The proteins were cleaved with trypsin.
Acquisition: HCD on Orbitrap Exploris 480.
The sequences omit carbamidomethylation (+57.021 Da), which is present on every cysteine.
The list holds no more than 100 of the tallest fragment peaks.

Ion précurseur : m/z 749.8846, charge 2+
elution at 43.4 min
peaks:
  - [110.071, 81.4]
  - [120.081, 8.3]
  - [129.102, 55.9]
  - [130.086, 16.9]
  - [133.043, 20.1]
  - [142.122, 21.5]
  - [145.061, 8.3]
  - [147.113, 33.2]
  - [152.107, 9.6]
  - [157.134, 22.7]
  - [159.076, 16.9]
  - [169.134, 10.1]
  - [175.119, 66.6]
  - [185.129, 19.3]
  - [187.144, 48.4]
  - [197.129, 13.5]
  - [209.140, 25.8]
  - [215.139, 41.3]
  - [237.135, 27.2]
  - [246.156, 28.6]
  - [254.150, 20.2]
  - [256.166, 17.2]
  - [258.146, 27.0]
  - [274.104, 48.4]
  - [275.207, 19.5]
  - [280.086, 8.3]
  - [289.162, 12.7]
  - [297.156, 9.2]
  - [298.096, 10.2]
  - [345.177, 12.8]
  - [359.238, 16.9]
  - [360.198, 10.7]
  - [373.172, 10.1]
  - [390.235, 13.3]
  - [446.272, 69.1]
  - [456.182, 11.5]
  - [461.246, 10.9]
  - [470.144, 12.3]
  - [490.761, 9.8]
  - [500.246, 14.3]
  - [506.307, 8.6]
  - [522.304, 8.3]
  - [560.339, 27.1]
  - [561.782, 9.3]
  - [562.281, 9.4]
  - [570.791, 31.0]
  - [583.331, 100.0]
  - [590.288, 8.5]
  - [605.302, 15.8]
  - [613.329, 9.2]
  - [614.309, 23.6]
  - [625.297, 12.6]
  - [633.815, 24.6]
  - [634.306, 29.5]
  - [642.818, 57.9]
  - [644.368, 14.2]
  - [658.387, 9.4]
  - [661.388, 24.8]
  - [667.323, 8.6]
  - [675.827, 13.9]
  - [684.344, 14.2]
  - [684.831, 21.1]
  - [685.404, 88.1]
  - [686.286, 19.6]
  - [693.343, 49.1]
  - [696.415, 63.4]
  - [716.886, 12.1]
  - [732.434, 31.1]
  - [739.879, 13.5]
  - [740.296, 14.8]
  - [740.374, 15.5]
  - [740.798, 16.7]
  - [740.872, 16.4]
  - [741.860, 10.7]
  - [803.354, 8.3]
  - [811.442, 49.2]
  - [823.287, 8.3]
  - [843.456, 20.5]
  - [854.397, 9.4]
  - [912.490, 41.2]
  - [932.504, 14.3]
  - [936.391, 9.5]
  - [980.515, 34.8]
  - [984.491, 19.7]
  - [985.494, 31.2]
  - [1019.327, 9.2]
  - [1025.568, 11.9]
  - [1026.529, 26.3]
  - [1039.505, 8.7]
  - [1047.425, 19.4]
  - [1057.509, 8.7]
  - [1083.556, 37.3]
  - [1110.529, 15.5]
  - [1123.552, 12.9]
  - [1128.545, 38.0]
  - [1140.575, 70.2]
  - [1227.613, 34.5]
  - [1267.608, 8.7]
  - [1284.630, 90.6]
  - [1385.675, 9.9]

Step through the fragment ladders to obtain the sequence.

The neutral mass of the precursor (m/z 749.8846, 2+) is 1497.755 Da.

The y ions, taken from the C-terminus, build up from water plus a proton (19.018):
y1 175.119: +156.101 = R
y2 246.156: +71.037 = A
y3 359.238: +113.082 = L/I
y4 446.272: +87.034 = S
y5 583.331: +137.059 = H
y6 696.415: +113.084 = L/I
y7 811.442: +115.027 = D
y8 912.490: +101.048 = T
y9 1026.529: +114.039 = N
y10 1083.556: +57.027 = G
y11 1140.575: +57.019 = G
y12 1227.613: +87.038 = S
y13 1284.630: +57.017 = G
y14 1385.675: +101.045 = T
Intact peptide (MH+) less the final y ion: 113.09 = L/I

From the N-terminus, the b series, with one proton (1.007) as its origin:
b2 215.139: +214.132 = a gap (could be L/I + T, in either order)
b? 803.354: +588.215 = a gap, left open

Peptide match LTGSGGNTDIHSLAR; calc. mass 1497.754 Da. The steps do not tell L from I, so the letters chosen there are not shown by the ladders.

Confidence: very strong, 99%
Ion assignments:
  175.119 y1
  246.156 y2
  359.238 y3
  446.272 y4
  583.331 y5
  696.415 y6
  811.442 y7
  912.490 y8
  1026.529 y9
  1083.556 y10
  1140.575 y11
  570.791 y11^2
  1227.613 y12
  614.309 y12^2
  1284.630 y13
  642.818 y13^2
  1385.675 y14
  693.343 y14^2
  215.139 b2
  803.354 b9
  1123.552 y11-NH3
  561.782 y11-H2O^2
  562.281 y11-NH3^2
  605.302 y12-H2O^2
  1267.608 y13-NH3
  633.815 y13-H2O^2
  634.306 y13-NH3^2
  684.831 y14-NH3^2
  197.129 b2-H2O
  254.150 b3-H2O
  187.144 a2
  740.872 precursor-H2O^2
  145.061 int. GS
  157.134 int. LA-CO
  159.076 int. TG
  185.129 int. LA
  110.071 immonium H